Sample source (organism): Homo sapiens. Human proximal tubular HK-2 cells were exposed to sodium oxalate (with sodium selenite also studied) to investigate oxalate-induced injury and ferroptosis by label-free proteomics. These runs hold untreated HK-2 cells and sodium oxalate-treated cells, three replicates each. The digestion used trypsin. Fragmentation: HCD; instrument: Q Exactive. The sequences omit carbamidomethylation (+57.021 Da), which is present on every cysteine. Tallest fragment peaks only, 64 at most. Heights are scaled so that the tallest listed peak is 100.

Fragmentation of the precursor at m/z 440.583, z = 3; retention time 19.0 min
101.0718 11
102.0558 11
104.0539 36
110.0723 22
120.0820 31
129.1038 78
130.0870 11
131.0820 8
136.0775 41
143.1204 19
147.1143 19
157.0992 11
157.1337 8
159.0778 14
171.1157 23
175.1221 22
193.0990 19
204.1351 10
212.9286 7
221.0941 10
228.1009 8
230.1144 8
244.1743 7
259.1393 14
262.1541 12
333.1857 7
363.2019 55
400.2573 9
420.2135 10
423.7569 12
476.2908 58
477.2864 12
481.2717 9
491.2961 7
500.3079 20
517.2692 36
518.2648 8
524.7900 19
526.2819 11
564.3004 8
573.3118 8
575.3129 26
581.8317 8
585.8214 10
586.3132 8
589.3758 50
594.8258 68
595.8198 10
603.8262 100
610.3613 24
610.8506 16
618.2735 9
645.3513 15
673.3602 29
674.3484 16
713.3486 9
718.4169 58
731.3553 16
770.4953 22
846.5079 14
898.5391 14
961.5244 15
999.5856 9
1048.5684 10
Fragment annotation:
ion	m/z
y11++	603.83
y11-H2O++	594.83
y4	476.29
y6	718.42
y3	363.20
y5	589.38
y10++	575.31
b2	171.12
y1	175.12
a2	143.12
y9++	524.79
b7	731.36
y8	961.52
internal GT	159.08
y7	846.51
y7++	423.76
y2	262.15
Imm-E	102.06
y9	1048.57
y8++	481.27
b7-H2O	713.35
internal GT-CO	131.08
b11++	573.31
b11-H2O++	564.30
Proposed sequence: IGTSDKEILTSR (0.99)
Mods: none; Formula: C55H98N16O21; Calculated monoisotopic mass: 1318.7092 Da; Explained intensity: 49%; Cleavages seen: 11 of 11; Organism: Homo sapiens; Observed mass: 1318.727 Da